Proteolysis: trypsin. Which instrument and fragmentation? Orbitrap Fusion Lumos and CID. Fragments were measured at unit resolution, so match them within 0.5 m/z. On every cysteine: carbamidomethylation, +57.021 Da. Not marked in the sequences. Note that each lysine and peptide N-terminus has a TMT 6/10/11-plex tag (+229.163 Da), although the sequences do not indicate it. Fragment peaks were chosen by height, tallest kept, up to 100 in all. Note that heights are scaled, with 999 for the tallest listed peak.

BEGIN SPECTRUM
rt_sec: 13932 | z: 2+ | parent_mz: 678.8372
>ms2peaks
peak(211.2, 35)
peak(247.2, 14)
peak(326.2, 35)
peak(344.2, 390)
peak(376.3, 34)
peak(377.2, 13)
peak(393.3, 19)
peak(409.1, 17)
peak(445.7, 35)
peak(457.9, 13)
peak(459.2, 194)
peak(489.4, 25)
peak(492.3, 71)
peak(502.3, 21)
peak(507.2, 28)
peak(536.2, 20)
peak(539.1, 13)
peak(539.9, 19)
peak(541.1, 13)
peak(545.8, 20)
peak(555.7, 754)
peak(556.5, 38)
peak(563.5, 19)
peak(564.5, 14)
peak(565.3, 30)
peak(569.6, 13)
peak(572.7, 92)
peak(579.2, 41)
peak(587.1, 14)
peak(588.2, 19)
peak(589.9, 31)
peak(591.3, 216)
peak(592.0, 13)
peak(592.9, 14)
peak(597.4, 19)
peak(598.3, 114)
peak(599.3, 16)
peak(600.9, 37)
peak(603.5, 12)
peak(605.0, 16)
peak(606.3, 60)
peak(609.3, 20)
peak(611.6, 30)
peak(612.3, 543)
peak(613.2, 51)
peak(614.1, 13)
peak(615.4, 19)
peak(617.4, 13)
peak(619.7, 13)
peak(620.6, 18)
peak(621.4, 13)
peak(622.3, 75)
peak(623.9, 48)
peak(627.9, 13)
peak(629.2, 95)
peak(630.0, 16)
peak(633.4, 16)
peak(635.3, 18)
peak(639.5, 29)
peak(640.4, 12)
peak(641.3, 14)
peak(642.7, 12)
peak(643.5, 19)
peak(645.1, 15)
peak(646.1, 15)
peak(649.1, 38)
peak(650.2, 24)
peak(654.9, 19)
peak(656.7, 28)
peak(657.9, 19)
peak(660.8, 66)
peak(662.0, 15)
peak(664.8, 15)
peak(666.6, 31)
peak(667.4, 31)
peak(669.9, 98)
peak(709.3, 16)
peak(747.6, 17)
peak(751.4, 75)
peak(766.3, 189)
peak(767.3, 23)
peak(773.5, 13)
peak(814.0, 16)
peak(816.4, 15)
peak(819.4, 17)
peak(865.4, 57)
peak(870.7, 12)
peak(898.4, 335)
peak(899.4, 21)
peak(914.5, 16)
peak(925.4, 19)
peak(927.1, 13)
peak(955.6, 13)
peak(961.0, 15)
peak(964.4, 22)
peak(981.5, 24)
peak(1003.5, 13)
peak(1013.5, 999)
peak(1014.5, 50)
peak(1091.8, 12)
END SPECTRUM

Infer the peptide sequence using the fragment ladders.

The precursor sits at m/z 678.8372 with charge 2+, so the neutral mass is 1355.660 Da.

y series, read from the C-terminus, starting from water plus a proton (19.018):
y? 344.2: +325.2 = a gap, left open
y? 459.2: +115.0 = D
y? 606.3: +147.1 = F
y? 766.3: +160.0 = C(+57.02)
y? 865.4: +99.1 = V
y? 964.4: +99.0 = V
Subtract the last y ion from the whole peptide (MH+): 392.3 = Y with the terminal +229.16

b-ion series, N-terminus onward, starting at 1.007 (a proton):
b2 492.3: +491.3 = a gap, perhaps D + F, or D + M(+15.99), or M + M, or V + Y, after taking off the terminal +229.16
b3 591.3: +99.0 = V
b4 751.4: +160.1 = C(+57.02)
b5 898.4: +147.0 = F
b6 1013.5: +115.1 = D
Spacing between the final b ion and MH+ minus water: 325.2 = a gap, left open

These singly charged ions give only part of the sequence: YVVCFD<gap 325.2>.

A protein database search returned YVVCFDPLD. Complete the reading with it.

Gap 325.2 -> PLD (325.164)
Calculated mass 1355.663 Da; observed 1355.660 Da.

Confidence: 0.99
Labelled peaks: 1013.5 is b6+, 344.2 is y3+, 898.4 is b5+, 591.3 is b3+, 459.2 is y4+, 766.3 is y6+, 669.9 is prec-H2O++, 751.4 is b4+, 492.3 is b2+, 606.3 is y5+, 865.4 is y7+, 1014.5 is b6+ iso1, 326.2 is y3-H2O+, 767.3 is y6+ iso1, 964.4 is y8+, 899.4 is b5+ iso1